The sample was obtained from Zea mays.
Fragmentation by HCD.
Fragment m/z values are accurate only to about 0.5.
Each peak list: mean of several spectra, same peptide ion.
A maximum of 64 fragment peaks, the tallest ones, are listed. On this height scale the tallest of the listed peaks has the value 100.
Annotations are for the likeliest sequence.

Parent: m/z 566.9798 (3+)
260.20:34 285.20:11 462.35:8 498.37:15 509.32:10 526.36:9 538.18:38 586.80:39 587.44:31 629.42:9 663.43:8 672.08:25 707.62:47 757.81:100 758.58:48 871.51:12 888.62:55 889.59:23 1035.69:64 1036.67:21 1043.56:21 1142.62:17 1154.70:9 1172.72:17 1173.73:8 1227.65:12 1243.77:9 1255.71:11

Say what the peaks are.
y(2) +IK: 260.20
y(5) +DVL: 587.44
y(8) +MGL: 888.62
y(9) +F: 1035.69
y(10) +H: 1172.72
y(10)++: 586.80
y(11) +A: 1243.77
y(12)++ +V: 672.08
y(13)++ +A: 707.62
y(14)++ +T: 757.81
y(15)+++ +P: 538.18
b(12): 1227.65
y(8)-NH3: 871.51
y(10)-H2O: 1154.70
b(6)-H2O or y(9)-H2O++: 509.32
y(8) iso1: 889.59
y(9) iso1: 1036.67
y(10) iso1: 1173.73

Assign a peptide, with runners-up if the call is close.
SPTAVAHFMGLDVLIK 0.99

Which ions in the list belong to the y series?
y2, y5, y8, y9, y10, y11, y12, y13, y14 and y15.

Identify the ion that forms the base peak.
m/z: 757.81 | Ion: y(14)++ | Description: the last 14 residues (TAVAHFMGLDVLIK), charge 2+

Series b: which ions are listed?
b12.